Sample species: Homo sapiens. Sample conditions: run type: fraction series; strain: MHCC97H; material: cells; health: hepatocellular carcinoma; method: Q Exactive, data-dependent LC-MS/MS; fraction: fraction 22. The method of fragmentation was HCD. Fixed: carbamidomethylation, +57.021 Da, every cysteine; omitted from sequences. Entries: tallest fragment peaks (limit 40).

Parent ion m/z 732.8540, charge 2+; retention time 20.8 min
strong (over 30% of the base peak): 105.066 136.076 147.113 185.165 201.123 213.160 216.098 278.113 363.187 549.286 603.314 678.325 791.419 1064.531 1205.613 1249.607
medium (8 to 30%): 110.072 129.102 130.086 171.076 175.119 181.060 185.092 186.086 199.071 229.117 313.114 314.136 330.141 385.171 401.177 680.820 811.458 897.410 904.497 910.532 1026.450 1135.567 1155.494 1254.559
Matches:
- SQNACILESVSEK, firm
Modified residues: only the fixed ones; Intensity explained: 48%; Bonds covered: 9 of 12; Source protein: STE20-like serine/threonine-protein kinase (SLK, Q9H2G2); Residues: 354-366; Species: Homo sapiens; Residues the ladder does not order: S1-Q2, S9-V10, S11-E12
What each peak is:
| m/z | ion |
|---|---|
| 147.11 | y1 |
| 363.19 | y3 |
| 549.29 | y5 |
| 678.33 | y6 |
| 791.42 | y7 |
| 904.50 | y8 |
| 1064.53 | y9 |
| 1135.57 | y10 |
| 1249.61 | y11 |
| 216.10 | b2 |
| 330.14 | b3 |
| 401.18 | b4 |
| 129.10 | y1-H2O |
| 130.09 | y1-NH3 |
| 680.82 | y12-NH3(2+) |
| 199.07 | b2-NH3 |
| 313.11 | b3-NH3 |
| 186.09 | int. NA |